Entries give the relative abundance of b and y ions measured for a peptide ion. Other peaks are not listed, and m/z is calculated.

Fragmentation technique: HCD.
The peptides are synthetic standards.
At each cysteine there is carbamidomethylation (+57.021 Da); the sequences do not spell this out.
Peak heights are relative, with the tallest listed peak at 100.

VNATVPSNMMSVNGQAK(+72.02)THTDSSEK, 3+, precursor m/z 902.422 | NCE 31
147.113: 9 = y1,
214.119: 93 = b2,
283.127: 2 = y5^2,
285.156: 54 = b3,
363.187: 10 = y3,
386.203: 55 = b4,
402.180: 15 = y7^2,
450.219: 32 = y4,
485.272: 15 = b5,
565.246: 10 = y5,
588.281: 6 = y10^2,
652.310: 4 = y11^2,
666.294: 9 = y6,
737.842: 7 = y13^2,
783.400: 1 = b8,
803.353: 23 = y7,
896.413: 7 = y16^2,
904.401: 27 = y8,
961.933: 6 = y17^2,
1018.954: 8 = y18^2,
1062.470: 10 = y19^2,
1104.517: 21 = y9,
1110.997: 100 = y20^2,
1175.554: 19 = y10,
1211.055: 6 = y22^2,
1231.581: 1 = b12,
1246.573: 1 = y23^2,
1303.612: 4 = y11,
1360.634: 11 = y12,
1402.645: 1 = b14,
1474.677: 29 = y13,
1573.745: 10 = y14,
1660.777: 14 = y15

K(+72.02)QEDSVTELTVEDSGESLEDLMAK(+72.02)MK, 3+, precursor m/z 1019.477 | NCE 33
147.113: 53 = y1,
278.153: 89 = y2,
329.182: 47 = b2,
430.703: 18 = b7^2,
478.269: 95 = y3,
549.307: 100 = y4,
573.251: 34 = b4,
660.284: 26 = b5,
680.347: 54 = y5,
759.352: 34 = b6,
793.431: 63 = y6,
860.400: 31 = b7,
908.458: 61 = y7,
989.442: 46 = b8,
1037.501: 84 = y8,
1237.617: 79 = y10,
1423.681: 33 = y12,
1510.713: 27 = y13,
1754.782: 27 = y15

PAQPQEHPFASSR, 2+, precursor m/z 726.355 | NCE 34
169.097: 17 = b2,
175.119: 4 = y1,
262.151: 1 = y2,
297.156: 36 = b3,
349.183: 4 = y3,
394.208: 2 = b4,
401.204: 2 = y7^2,
420.220: 4 = y4,
522.267: 2 = b5,
529.754: 2 = y9^2,
567.289: 3 = y5,
578.281: 36 = y10^2,
651.310: 3 = b6,
664.341: 52 = y6,
677.829: 2 = y12^2,
788.369: 5 = b7,
801.400: 25 = y7,
930.443: 13 = y8,
1032.490: 1 = b9,
1058.501: 8 = y9,
1103.527: 1 = b10,
1155.554: 100 = y10,
1283.613: 2 = y11,
1354.650: 3 = y12

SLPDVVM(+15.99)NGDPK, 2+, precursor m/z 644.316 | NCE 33
147.113: 14 = y1,
201.123: 12 = b2,
244.166: 100 = y2,
298.176: 2 = b3,
359.193: 1 = y3,
416.214: 2 = y4,
530.257: 5 = y5,
544.258: 26 = y10^2,
677.292: 8 = y6,
776.361: 13 = y7,
875.429: 10 = y8,
990.456: 13 = y9,
1087.509: 17 = y10

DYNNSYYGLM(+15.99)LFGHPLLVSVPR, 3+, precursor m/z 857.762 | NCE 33
175.119: 10 = y1,
272.172: 19 = y2,
279.098: 17 = b2,
371.240: 5 = y3,
393.140: 6 = b3,
440.784: 2 = y8^2,
458.272: 20 = y4,
507.183: 4 = b4,
509.314: 5 = y9^2,
557.341: 16 = y5,
594.215: 7 = b5,
611.359: 7 = y11^2,
667.901: 7 = y12^2,
670.425: 12 = y6,
741.419: 8 = y13^2,
783.509: 6 = y7,
797.961: 4 = y14^2,
826.471: 20 = y15^2,
880.561: 100 = y8,
908.003: 20 = y16^2,
989.535: 5 = y17^2,
1017.620: 18 = y9,
1033.051: 5 = y18^2,
1074.642: 47 = y10,
1090.072: 4 = y19^2,
1221.710: 34 = y11,
1334.794: 16 = y12,
1481.830: 5 = y13,
1651.935: 2 = y15

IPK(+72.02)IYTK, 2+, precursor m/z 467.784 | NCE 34
147.113: 43 = y1,
211.144: 5 = b2,
248.160: 26 = y2,
411.242: 100 = y6^2,
524.308: 29 = y4,
524.344: 2 = b4,
687.408: 2 = b5,
724.424: 37 = y5,
821.477: 67 = y6

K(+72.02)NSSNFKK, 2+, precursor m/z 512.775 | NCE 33
147.113: 37 = y1,
315.166: 16 = b2,
355.695: 2 = y6^2,
402.198: 4 = b3,
412.717: 2 = y7^2,
439.722: 2 = b7^2,
536.319: 11 = y4,
623.351: 26 = y5,
710.383: 100 = y6,
824.426: 15 = y7,
878.437: 27 = b7

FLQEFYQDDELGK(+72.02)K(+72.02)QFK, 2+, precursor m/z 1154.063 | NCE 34
147.113: 32 = y1,
261.160: 50 = b2,
294.181: 35 = y2,
389.218: 48 = b3,
422.240: 28 = y3,
518.261: 34 = b4,
622.356: 100 = y4,
879.493: 88 = y6,
992.578: 32 = y7,
1236.647: 23 = y9,
1351.674: 38 = y10,
1479.733: 14 = y11,
1642.796: 19 = y12